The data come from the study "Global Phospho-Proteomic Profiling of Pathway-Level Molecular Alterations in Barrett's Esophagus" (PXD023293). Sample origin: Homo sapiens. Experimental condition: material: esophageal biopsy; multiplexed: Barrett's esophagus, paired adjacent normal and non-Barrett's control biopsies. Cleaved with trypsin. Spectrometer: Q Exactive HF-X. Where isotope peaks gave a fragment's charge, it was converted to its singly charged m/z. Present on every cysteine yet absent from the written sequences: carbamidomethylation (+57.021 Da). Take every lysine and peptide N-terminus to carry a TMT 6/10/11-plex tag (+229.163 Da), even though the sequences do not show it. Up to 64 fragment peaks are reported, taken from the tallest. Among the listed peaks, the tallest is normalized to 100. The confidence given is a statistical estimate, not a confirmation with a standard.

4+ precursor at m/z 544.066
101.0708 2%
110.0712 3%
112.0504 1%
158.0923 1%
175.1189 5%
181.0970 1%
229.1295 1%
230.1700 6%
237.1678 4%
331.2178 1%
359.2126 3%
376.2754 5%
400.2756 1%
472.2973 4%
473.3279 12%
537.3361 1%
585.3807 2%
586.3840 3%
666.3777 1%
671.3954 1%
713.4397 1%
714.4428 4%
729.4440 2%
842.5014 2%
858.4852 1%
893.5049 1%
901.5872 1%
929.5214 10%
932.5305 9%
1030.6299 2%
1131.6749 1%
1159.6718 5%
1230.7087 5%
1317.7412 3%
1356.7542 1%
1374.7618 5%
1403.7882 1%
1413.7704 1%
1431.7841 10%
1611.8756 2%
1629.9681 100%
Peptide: VSKQEEASGGPTAPK - 0.99
Modifications: only the fixed ones; Cleavages seen: 9 of 14; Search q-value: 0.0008; Protein match: Vasodilator-stimulated phosphoprotein (VASP, P50552); Organism: Homo sapiens; Stretches of unproven order: V1-Q4, P11-A13
Annotation:
- 376.2754: y(1)
- 473.3279: y(2)
- 237.1678: y(2)++
- 901.5872: b(4)
- 1030.6299: b(5)
- 1159.6718: b(6)
- 1230.7087: b(7)
- 1317.7412: b(8)
- 1374.7618: b(9)
- 1431.7841: b(10)
- 1356.7542: b(9)-H2O
- 1413.7704: b(10)-H2O
- 1611.8756: b(12)-H2O
- 1131.6749: a(6)
- 1403.7882: a(10)
- 101.0708: Imm-Q
- 230.1700: tag ion